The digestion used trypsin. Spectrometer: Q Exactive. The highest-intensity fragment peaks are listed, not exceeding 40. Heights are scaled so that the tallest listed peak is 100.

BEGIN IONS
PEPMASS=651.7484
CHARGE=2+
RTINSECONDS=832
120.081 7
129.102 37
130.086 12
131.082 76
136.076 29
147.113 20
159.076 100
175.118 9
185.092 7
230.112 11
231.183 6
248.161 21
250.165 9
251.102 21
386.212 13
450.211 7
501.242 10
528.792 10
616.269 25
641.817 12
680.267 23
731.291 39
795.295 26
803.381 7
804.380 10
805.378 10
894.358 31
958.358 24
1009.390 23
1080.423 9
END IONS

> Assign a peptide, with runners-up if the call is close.
SAADYDDDM(ox)QR, very strong

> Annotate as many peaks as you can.
ion	m/z
a2+	131.082
imm Y	136.076
b2+	159.076
y1+	175.118
b3+	230.112
y3-CH4SO+	386.212
y3+	450.211
y4-CH4SO+	501.242
y5-CH4SO+	616.269
y5+	680.267
y6-CH4SO+	731.291
y6+	795.295
y7-CH4SO+	894.358
y7+	958.358
y8-CH4SO+	1009.390
y9-CH4SO+	1080.423